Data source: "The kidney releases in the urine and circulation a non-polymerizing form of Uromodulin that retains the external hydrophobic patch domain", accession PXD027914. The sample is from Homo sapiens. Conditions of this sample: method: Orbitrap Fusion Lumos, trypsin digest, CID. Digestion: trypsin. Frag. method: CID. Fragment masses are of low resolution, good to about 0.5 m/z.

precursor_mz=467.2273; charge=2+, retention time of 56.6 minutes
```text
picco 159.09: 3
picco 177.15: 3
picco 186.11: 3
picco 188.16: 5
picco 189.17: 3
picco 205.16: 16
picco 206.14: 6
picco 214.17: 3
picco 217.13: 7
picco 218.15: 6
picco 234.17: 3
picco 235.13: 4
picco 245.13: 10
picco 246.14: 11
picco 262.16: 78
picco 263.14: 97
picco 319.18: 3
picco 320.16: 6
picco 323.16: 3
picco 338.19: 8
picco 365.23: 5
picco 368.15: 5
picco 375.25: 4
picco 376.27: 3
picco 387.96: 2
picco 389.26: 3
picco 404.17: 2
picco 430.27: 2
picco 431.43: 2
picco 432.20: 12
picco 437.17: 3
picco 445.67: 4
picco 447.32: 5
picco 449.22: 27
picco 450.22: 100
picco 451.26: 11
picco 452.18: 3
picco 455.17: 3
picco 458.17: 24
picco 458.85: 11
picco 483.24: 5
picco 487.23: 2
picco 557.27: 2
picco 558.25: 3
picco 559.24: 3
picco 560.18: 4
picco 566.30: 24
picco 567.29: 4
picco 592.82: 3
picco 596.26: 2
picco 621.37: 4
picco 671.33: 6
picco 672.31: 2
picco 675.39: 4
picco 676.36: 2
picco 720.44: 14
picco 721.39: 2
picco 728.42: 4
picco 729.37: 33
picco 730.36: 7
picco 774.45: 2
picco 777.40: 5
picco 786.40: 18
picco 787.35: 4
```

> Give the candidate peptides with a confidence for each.
FGYDLYR
Confidence in the match: firm, 98%

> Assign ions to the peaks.
338.19 (y2), 451.26 (y3), 566.30 (y4), 729.37 (y5), 786.40 (y6), 205.16 (b2), 368.15 (b3), 483.24 (b4), 596.26 (b5), 320.16 (y2-H2O), 177.15 (a2), 458.17 (p-H2O++), 452.18 (y3 13C), 567.29 (y4 13C), 730.36 (y5 13C), 787.35 (y6 13C)

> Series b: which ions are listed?
b2, b3, b4 and b5.

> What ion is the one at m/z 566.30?
At m/z 566.30: y4, corresponding to the last 4 residues (DLYR), charge 1+.

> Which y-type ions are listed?
y2, y3, y4, y5 and y6.